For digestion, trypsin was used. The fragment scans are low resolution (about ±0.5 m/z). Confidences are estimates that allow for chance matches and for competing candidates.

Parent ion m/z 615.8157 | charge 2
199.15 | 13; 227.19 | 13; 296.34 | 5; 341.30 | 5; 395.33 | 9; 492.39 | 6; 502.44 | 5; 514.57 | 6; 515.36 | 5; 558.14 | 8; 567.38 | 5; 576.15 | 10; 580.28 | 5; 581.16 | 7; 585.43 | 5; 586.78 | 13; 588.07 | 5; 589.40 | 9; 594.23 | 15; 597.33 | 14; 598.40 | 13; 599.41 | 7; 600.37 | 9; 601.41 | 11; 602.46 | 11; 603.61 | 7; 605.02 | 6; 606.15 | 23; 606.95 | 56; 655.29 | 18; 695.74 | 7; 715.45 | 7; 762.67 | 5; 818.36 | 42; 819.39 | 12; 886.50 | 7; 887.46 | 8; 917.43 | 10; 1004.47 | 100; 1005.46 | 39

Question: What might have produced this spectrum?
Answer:
#1 LISVYYDETK, probability 99%

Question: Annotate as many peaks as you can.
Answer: [(655.29, "y5"), (818.36, "y6"), (917.43, "y7"), (1004.47, "y8"), (227.19, "b2"), (296.34, "b3-H2O"), (395.33, "b4-H2O"), (199.15, "a2"), (606.95, "precursor-H2O²⁺"), (819.39, "y6 M+1"), (1005.46, "y8 M+1")]

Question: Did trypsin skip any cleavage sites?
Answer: The peptide contains none.

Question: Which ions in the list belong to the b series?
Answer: b2.